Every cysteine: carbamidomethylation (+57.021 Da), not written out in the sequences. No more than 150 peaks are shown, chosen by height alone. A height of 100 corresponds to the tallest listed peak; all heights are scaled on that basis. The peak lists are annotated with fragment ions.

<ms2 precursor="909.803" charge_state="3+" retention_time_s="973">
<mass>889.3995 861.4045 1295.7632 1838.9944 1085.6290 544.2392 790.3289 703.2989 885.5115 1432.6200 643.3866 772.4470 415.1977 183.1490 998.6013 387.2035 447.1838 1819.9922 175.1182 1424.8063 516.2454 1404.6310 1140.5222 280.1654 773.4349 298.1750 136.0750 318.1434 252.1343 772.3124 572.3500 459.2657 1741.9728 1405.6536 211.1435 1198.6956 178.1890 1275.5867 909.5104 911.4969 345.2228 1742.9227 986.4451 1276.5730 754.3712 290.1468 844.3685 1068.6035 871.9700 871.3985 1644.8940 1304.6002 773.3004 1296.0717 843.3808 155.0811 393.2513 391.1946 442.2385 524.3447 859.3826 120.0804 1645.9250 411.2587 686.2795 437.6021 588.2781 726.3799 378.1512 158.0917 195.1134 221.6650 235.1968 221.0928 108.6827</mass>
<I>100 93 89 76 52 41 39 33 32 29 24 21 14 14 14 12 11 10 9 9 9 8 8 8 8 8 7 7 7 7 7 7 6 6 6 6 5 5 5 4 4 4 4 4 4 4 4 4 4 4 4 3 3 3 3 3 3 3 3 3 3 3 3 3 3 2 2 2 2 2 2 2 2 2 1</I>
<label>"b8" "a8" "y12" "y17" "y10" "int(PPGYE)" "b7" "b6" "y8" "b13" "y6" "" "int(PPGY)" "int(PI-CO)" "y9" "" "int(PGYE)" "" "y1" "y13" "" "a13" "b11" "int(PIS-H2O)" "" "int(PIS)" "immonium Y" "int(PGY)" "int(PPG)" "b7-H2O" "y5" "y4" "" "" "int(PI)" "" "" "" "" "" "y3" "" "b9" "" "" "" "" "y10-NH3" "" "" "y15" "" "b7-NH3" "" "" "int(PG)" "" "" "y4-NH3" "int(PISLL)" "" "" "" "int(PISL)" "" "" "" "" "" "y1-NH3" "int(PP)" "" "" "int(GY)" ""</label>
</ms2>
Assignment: RETNSDSVPPGYEPISLLEALNGLR (confidence 0.99)
Molecular formula: C118H191N33O41
Calculated mass: 2726.3875 Da
Bond coverage: 16 of 24
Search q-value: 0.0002

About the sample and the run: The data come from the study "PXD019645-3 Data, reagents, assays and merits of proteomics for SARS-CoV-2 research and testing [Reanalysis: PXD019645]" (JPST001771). Conditions of this sample: material: cells. Proteins were digested with trypsin. Instrument used: Orbitrap Fusion Lumos.